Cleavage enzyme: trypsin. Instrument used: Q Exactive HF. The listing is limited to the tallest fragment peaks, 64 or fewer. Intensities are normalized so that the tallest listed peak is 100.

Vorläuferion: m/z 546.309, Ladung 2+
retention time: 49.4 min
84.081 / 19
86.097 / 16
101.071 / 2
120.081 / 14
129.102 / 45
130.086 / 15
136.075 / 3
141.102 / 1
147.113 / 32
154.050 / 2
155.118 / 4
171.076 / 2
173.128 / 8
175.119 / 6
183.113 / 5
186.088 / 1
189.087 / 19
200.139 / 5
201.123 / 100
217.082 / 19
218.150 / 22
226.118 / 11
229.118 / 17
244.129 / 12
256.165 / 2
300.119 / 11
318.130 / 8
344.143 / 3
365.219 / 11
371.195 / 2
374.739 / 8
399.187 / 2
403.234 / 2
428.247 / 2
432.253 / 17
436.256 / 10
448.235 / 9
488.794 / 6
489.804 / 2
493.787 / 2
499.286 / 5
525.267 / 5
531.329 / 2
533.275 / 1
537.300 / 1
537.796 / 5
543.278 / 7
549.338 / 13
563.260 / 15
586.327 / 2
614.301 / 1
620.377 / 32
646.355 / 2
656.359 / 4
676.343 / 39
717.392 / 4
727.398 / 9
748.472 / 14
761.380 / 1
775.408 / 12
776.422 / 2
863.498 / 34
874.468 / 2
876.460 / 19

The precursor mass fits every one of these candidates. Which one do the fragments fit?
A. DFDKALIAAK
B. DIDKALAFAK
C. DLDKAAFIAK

The answer is B.

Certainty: firm, 99%
Assignments:
mz,ion
147.113,y1
218.150,y2
365.219,y3
436.256,y4
549.338,y5
620.377,y6
748.472,y7
374.739,y7++
863.498,y8
432.253,y8++
488.794,y9++
229.118,b2
344.143,b3
543.278,b5
656.359,b6
727.398,b7
874.468,b8
129.102,y1-H2O
130.086,y1-NH3
200.139,y2-H2O
525.267,b5-H2O
201.123,a2
537.300,parent-H2O++
537.796,parent-NH3++
244.129,internal DK
256.165,internal ALA
403.234,internal ALAF
428.247,internal IDKA
84.081,immonium K-NH3
86.097,immonium L/I
120.081,immonium F